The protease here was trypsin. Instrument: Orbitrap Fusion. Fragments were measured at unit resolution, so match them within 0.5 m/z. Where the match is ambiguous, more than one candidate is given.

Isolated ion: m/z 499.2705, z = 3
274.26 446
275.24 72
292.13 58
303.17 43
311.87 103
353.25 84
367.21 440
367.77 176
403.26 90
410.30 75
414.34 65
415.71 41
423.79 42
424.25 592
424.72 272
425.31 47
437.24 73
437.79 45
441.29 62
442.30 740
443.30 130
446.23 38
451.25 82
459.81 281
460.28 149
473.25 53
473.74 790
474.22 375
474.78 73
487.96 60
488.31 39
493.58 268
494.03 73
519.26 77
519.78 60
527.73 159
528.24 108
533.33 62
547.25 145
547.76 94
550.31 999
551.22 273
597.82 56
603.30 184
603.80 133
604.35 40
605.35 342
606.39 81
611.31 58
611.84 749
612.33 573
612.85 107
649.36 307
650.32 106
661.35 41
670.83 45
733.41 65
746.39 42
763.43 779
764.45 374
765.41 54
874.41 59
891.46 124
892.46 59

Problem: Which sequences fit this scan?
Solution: (+304.21)-HYQNVFEVR
How sure: near certain, 99%

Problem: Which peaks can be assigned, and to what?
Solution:
274.26 → y2
403.26 → y3
550.31 → y4
649.36 → y5
763.43 → y6
891.46 → y7
446.23 → y7++
527.73 → y8++
442.30 → b1
605.35 → b2
303.17 → b2++
733.41 → b3
367.21 → b3++
424.25 → b4++
473.74 → b5++
547.25 → b6++
611.84 → b7++
661.35 → b8++
533.33 → y4-NH3
746.39 → y6-NH3
414.34 → a1
603.30 → b7-NH3++ or b7-H2O++
493.58 → precursor-H2O+++
443.30 → b1 M+1
551.22 → y4 M+1
606.39 → b2 M+1
650.32 → y5 M+1
764.45 → y6 M+1
892.46 → y7 M+1